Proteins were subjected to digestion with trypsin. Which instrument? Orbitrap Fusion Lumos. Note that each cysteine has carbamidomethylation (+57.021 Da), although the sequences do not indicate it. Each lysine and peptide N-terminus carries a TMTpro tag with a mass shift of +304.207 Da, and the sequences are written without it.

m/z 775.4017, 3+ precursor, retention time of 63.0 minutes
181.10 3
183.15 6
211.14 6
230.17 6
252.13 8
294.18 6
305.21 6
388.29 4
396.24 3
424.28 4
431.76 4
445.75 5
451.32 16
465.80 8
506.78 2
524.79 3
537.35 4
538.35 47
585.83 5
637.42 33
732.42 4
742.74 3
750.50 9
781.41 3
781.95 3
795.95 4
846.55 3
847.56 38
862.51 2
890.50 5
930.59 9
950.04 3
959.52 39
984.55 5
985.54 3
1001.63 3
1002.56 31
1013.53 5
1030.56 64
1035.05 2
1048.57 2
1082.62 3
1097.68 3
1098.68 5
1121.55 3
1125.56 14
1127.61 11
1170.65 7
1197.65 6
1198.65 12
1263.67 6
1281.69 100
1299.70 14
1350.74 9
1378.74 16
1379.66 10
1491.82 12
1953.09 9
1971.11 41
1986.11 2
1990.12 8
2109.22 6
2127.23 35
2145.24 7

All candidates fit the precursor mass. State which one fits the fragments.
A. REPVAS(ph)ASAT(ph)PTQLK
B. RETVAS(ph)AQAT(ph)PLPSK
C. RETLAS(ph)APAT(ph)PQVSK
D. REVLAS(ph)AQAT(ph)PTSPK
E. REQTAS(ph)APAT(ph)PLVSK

REQTAS(ph)APAT(ph)PLVSK, listed as E. Per candidate, the matched b and y ions number 1 for A, 2 for B, 3 for C, 1 for D and 8 for E.

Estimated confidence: almost certain
Identified fragments: 183.15 is internal PL-CO | 211.14 is internal PL | 305.21 is whole tag | 424.28 is y5 2+ | 445.75 is b5 2+ | 451.32 is y1 | 465.80 is y6-H3PO4 2+ | 538.35 is y2 | 637.42 is y3 | 742.74 is prec-H3PO4 3+ | 750.50 is y4 | 847.56 is y5 | 862.51 is a5 | 890.50 is b5 | 930.59 is y6-H3PO4 | 959.52 is b6-H3PO4 | 1001.63 is y7-H3PO4 | 1030.56 is b7-H3PO4 | 1098.68 is y8-H3PO4 | 1127.61 is b8-H3PO4 | 1198.65 is b9-H3PO4 | 1379.66 is b10-H3PO4